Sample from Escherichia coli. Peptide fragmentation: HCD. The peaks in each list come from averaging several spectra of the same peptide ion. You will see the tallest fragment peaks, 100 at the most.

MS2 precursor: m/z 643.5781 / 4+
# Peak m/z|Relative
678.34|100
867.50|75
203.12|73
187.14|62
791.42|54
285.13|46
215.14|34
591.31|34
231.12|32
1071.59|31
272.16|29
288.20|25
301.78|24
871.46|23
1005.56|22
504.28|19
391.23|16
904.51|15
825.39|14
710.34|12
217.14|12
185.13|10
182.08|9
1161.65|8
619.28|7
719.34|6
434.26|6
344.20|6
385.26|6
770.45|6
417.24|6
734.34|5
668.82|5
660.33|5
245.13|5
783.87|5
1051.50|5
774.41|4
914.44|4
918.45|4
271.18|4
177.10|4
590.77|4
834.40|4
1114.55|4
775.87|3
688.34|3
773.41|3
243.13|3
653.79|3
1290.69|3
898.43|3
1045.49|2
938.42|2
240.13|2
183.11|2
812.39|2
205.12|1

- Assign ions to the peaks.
  y2 +LR 288.20; y3 +E 417.24; y4 +S 504.28; y5 +S 591.31; y6 +S 678.34; y7 +L 791.42; y8 +I 904.51; y9 +T 1005.56; y11 +GV 1161.65; y12 +E 1290.69; y20²⁺ 1114.55; b2 +VM 231.12; b3 +L 344.20; b8 918.45; b13²⁺ 734.34; b14²⁺ +V 783.87; b15²⁺ +T 834.40; y2-NH3 271.18; y6-H2O 660.33; y7-H2O 773.41; b15-H2O²⁺ 825.39; a2 203.12; internal LA 185.13; internal TI-CO 187.14; internal TI 215.14; internal ML-CO 217.14; internal EL 243.13; internal ML 245.13

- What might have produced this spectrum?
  {"VMLAESMRPEHEGVTILSSSELR": "99%"}

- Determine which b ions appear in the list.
  b2, b3, b8, b13, b14 and b15.

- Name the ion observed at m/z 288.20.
  m/z 288.20 is y2: the last 2 residues (LR), charge 1+.

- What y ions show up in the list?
  y2, y3, y4, y5, y6, y7, y8, y9, y11, y12 and y20.